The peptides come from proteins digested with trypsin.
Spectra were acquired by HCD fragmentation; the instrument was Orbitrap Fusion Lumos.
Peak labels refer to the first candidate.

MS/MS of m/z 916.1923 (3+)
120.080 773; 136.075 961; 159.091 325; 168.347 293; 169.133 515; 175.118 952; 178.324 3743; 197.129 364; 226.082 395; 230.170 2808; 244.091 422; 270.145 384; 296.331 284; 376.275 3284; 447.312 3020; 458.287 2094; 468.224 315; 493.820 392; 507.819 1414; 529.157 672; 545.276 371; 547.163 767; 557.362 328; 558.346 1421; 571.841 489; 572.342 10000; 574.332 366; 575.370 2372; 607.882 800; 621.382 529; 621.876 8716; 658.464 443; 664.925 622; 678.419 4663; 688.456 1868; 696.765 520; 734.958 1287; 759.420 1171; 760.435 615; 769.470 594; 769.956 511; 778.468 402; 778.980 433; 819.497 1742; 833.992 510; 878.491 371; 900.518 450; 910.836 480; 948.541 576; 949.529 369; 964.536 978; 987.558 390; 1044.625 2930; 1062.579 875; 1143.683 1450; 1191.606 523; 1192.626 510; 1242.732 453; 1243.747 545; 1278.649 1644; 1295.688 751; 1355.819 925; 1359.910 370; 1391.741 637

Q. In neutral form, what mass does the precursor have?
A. The value is 2745.555 Da, the product of (m/z − 1.00728) and 3.

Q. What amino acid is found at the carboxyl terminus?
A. K, lysine.

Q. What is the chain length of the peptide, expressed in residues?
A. 18 residues in total.

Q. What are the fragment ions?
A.
376.28	y1 +K(+229.16)
447.31	y2 +A
575.37	y3 +Q
688.46	y4 +L
819.50	y5 +M
948.54	y6 +E
1062.58	y7 +N
1191.61	y8 +E
1278.65	y9 +S
1391.74	y10 +L
658.46	b2 +(+229.16)-K(+229.16)A
458.29	b4++ +QE
507.82	b5++ +V
1143.68	b6 +E
572.34	b6++
1242.73	b7 +V
621.88	b7++
1355.82	b8 +L
678.42	b8++
734.96	b9++ +L
778.47	b10++ +S
964.54	b13++ +ENE
557.36	y3-H2O
558.35	y3-NH3
769.47	b10-H2O++
769.96	b10-NH3++
833.99	b11-H2O++
226.08	internal EN-H2O
244.09	internal EN
230.17	tag ion

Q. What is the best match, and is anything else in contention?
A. {"(+229.16)-K(+229.16)AQEVEVLLSENEMLQAK(+229.16)": "very high, 99%"}

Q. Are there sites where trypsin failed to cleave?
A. The count is 1, after K1.